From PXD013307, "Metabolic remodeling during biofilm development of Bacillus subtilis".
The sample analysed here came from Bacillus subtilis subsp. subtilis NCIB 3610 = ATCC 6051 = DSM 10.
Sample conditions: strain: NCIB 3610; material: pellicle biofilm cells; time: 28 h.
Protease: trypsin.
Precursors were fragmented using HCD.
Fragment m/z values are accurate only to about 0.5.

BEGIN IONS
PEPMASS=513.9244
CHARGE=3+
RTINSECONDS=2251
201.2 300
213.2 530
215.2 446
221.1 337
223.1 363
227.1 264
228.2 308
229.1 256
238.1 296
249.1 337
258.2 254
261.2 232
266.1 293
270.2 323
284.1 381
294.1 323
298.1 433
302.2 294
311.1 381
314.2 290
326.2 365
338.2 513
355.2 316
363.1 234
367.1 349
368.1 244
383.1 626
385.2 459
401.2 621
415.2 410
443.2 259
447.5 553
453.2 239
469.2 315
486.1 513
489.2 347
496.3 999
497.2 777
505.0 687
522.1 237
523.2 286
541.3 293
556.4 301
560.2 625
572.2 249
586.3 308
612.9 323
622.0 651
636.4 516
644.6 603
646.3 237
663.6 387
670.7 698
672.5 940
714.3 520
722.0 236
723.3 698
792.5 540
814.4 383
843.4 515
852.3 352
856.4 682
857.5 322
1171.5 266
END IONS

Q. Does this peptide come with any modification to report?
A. No reportable modification.

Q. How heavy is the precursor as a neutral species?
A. (m/z − 1.00728) × 3 = 1538.751 Da.

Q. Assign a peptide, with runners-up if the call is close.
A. PVTAGDFEYAWKR
Reliability: 0.99
Also possible: -

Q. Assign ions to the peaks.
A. 489.2 y3, 560.2 y4, 723.3 y5, 852.3 y6, 1171.5 y9, 586.3 y9 2+, 622.0 y10 2+, 415.2 y10 3+, 672.5 y11 2+, 722.0 y12 2+, 298.1 b3, 541.3 b6, 523.2 b6-H2O, 270.2 a3

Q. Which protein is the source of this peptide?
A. Dipeptide-binding protein DppE (dppE, P26906), residues 119 to 131.

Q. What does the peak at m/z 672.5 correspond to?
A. At m/z 672.5 the ion is y11 2+, which denotes the last 11 residues (TAGDFEYAWKR), charge 2+.